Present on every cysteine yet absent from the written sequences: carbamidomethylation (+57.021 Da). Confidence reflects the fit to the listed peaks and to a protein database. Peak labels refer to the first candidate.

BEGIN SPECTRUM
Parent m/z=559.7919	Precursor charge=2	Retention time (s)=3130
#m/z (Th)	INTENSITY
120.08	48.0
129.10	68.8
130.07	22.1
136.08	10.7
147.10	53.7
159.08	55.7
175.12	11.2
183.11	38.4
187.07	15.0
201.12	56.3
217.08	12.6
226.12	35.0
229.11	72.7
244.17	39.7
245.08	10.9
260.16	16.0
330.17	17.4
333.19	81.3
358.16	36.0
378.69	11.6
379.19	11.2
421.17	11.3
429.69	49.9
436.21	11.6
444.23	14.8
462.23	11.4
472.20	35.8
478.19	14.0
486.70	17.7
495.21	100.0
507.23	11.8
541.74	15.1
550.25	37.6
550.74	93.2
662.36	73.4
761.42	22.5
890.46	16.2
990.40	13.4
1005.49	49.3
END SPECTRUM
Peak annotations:
m/z 129.10: y1-H2O
m/z 201.12: a2
m/z 229.11: b2
m/z 330.17: a3
m/z 333.19: y2
m/z 358.16: b3
m/z 444.23: y3-H2O
m/z 462.23: y3
m/z 662.36: y5
m/z 761.42: y6
m/z 890.46: y7
m/z 1005.49: y8
Possible sequences:
1. LDEVSLEWK (0.99)
Chemical formula: C51H79N11O17
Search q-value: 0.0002
Protein: Phosphoribosylamine--glycine ligase (purD, Q57EV1)
Species: Brucella abortus
Observed mass: 1117.569 Da

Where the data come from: Taxonomy: Brucella abortus. Sample conditions: strain: 104-M; material: cells. Enzyme used for proteolysis: trypsin. Tandem mass spectra were obtained on Q Exactive.